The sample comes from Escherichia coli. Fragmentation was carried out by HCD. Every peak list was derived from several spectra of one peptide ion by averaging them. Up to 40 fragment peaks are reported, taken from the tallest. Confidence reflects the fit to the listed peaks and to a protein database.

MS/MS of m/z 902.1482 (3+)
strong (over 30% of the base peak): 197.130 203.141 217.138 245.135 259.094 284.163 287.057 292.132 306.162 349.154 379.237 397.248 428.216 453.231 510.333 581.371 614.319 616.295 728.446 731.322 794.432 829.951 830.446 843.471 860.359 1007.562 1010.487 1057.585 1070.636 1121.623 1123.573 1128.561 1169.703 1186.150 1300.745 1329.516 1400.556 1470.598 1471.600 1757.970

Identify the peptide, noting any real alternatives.
PVSLIAFDKVVMTADAVKQVEEMLA, very strong, 99%

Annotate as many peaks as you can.
  197.130 b2
  203.141 y2
  217.138 int(ML-CO)
  245.135 int(ML)
  259.094 int(EE)
  284.163 b3
  379.237 b4-H2O
  397.248 b4
  510.333 b5
  581.371 b6
  728.446 b7
  794.432 b15^2
  829.951 b16^2
  830.446 b16^2 iso1
  843.471 b8
  1007.562 b19^2
  1070.636 b10
  1121.623 b21^2
  1169.703 b11
  1186.150 b22^2
  1300.745 b12
  1757.970 b17